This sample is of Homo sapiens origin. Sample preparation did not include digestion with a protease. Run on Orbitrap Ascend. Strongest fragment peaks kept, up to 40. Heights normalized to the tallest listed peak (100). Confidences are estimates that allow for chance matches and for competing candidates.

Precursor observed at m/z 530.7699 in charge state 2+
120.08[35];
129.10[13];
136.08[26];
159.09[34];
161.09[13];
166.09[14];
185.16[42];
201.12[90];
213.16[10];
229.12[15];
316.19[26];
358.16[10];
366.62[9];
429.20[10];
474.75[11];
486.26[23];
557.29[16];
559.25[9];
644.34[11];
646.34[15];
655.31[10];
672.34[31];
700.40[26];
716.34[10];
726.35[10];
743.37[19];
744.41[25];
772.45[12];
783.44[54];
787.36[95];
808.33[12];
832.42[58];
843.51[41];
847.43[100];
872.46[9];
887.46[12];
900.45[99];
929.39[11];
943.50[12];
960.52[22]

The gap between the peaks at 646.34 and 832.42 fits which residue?
Observed 186.08, residue mass 186.08, matched to tryptophan (W).

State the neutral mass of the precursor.
Computed: 1059.525 Da. Method: (m/z − 1.00728) × 2.

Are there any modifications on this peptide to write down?
Modifications to report: none.

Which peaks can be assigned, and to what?
159.09 = imm W, 161.09 = y2, 201.12 = a2, 229.12 = b2, 358.16 = int(EDL), 429.20 = int(EDLA), 486.26 = int(KEDL), 559.25 = int(WKED), 644.34 = a5, 646.34 = y6, 655.31 = b5-NH3, 672.34 = b5, 787.36 = b6, 832.42 = y7, 872.46 = a7, 900.45 = b7

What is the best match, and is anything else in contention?
DLWKEDLAA (99%)
Apparently also in the isolation window: VLM(ox)DRLPSL/2 at m/z 530.30, with 213.16 = b2, 316.19 = y3, 700.40 = y6, 744.41 = b6, 847.43 = y7, 960.52 = y8